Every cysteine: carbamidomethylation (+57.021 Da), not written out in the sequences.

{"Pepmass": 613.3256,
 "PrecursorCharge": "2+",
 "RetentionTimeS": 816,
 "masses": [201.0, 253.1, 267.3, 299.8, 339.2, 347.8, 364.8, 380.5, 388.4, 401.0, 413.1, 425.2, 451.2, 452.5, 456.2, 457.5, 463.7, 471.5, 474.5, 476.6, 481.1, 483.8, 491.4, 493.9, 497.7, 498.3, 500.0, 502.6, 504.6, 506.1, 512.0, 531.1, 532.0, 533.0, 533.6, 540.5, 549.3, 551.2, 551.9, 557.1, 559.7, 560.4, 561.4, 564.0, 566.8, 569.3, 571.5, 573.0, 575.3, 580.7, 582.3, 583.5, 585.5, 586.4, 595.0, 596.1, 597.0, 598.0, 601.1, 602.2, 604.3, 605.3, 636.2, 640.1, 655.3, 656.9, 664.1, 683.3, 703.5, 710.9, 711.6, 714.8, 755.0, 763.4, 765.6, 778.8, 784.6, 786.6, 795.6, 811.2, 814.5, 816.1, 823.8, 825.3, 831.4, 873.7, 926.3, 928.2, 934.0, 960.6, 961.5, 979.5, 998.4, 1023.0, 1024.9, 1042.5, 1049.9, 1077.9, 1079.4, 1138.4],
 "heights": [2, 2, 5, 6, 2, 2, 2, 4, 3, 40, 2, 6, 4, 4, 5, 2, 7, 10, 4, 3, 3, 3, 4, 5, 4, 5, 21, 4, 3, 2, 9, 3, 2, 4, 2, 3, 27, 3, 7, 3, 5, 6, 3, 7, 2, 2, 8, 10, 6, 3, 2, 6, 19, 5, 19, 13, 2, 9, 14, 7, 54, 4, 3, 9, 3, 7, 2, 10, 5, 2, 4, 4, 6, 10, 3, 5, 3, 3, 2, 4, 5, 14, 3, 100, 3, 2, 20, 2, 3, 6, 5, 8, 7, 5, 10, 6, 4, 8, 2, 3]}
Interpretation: AEVTPAAPAAEAK (confidence 98%)
Cleavages seen: 4 of 12 | Protein: PTS system IIA component (Glc family) /PTS system IIB component (Glc family) /PTS system IIC component (Glc family) (C8U37_11112, A0A2T5IJD2) | Residues: 560-572 | Protein's organism: Trichococcus patagoniensis | Order taken from the database: A1-V3, P5-A7, P8-A12
Marked peaks: 825.3 [y9], 604.3 [prec-H2O++], 401.0 [b4], 926.3 [y10], 640.1 [b7], 551.2 [b6-H2O], 1079.4 [b12]

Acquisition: Organism(s): Trichococcus patagoniensis. Experimental condition: strain: DSM 18806T; material: cells; treatment: growth at 30 °C; extract: French press lysate, in-gel tryptic digest; fraction: gel slice a. enzyme=trypsin. Recorded with CID fragmentation (instrument: LTQ Orbitrap). Fragment tolerance: 0.5 m/z.